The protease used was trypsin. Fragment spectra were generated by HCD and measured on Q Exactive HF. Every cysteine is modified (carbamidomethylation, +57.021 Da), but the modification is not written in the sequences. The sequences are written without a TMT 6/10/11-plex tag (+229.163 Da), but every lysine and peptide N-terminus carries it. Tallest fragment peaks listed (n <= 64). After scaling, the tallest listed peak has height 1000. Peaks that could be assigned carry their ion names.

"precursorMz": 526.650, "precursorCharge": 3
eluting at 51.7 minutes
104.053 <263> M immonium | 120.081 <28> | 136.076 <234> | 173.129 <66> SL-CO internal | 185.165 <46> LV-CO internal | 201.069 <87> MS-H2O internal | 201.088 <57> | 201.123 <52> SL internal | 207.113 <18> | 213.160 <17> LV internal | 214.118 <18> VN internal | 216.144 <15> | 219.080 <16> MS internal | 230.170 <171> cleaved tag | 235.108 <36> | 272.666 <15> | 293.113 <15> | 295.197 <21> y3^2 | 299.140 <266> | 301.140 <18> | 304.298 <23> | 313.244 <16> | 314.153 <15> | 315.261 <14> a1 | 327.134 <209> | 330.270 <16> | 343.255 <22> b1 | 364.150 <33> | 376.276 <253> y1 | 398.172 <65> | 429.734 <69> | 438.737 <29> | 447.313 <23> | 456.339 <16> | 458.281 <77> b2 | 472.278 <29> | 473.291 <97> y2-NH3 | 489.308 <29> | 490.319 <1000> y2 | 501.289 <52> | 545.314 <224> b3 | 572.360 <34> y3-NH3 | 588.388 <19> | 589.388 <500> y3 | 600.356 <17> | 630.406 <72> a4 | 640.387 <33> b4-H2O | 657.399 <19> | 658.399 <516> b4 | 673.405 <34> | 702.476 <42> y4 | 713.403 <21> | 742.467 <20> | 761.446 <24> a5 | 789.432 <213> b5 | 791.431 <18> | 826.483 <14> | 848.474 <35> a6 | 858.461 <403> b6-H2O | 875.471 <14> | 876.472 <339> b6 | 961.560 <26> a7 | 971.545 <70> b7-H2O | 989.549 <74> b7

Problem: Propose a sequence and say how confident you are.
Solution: LN[+0.9840]SLMSLVNK - 0.99

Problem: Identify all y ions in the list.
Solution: y1, y2, y3 and y4.

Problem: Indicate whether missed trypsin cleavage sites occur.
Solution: The peptide contains none.

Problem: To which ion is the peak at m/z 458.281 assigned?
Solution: The annotation at m/z 458.281 is b2, which stands for the first 2 residues (LN), charge 1+.

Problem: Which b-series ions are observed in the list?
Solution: b1, b2, b3, b4, b5, b6 and b7.